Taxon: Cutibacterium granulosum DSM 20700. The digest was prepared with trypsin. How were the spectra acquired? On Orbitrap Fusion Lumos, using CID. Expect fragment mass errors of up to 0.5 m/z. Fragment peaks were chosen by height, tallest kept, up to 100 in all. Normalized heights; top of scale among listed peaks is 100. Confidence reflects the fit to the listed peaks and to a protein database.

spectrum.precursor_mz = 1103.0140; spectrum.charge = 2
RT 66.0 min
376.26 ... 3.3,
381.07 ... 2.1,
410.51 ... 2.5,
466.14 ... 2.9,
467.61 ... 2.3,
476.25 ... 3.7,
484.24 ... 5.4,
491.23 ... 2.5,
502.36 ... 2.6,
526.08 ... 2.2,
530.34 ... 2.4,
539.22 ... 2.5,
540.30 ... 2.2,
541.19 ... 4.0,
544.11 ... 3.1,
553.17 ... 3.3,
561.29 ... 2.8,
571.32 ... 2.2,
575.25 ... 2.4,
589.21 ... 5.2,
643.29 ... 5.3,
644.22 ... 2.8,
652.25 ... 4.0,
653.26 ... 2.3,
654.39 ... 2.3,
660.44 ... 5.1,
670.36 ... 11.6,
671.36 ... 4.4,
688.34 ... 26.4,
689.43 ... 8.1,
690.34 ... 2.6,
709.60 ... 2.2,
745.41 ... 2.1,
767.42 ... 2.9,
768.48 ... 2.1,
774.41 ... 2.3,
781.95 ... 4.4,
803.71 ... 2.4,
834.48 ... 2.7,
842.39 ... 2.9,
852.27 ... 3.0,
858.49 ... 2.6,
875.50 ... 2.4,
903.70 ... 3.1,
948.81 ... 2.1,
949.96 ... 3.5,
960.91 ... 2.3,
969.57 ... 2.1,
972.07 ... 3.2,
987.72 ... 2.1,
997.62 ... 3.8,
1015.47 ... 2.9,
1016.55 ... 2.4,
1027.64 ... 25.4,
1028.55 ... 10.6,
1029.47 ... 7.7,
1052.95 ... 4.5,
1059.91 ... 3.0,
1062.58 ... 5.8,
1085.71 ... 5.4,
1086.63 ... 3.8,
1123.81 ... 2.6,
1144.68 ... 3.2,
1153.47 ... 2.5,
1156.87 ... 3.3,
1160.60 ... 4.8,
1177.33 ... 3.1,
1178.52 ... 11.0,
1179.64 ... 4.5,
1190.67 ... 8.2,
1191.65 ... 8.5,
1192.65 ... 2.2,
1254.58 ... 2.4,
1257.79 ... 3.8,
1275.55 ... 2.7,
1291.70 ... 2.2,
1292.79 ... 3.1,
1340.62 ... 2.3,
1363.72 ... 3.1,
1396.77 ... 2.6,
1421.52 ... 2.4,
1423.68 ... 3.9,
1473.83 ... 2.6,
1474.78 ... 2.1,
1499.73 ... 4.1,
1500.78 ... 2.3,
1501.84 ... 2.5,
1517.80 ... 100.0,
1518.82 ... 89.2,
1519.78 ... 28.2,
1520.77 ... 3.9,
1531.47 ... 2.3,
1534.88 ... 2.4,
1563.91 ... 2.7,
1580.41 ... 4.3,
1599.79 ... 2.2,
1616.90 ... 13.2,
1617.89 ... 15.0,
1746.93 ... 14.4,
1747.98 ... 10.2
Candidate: WSSDIVPETYPYLYDNSR (99%)
Mods: none; Formula: C101H141N23O33; Theoretical neutral mass: 2204.0062 Da; Precursor mass error: +3.3 ppm; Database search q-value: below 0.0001
Peak assignments:
m/z 376.26: y_3
m/z 491.23: y_4
m/z 654.39: y_5
m/z 1027.64: y_8
m/z 1190.67: y_9
m/z 1291.70: y_10
m/z 1517.80: y_12
m/z 1616.90: y_13
m/z 476.25: b_4
m/z 589.21: b_5
m/z 688.34: b_6
m/z 1015.47: b_9
m/z 1178.52: b_10
m/z 1275.55: b_11
m/z 1499.73: y_12-H2O
m/z 1599.79: y_13-NH3
m/z 571.32: b_5-H2O
m/z 670.36: b_6-H2O
m/z 997.62: b_9-H2O
m/z 1160.60: b_10-H2O
m/z 1257.79: b_11-H2O
m/z 561.29: a_5
m/z 660.44: a_6
m/z 671.36: b_6-H2O iso1
m/z 689.43: b_6 iso1
m/z 1028.55: y_8 iso1
m/z 1179.64: b_10 iso1
m/z 1518.82: y_12 iso1
m/z 1617.89: y_13 iso1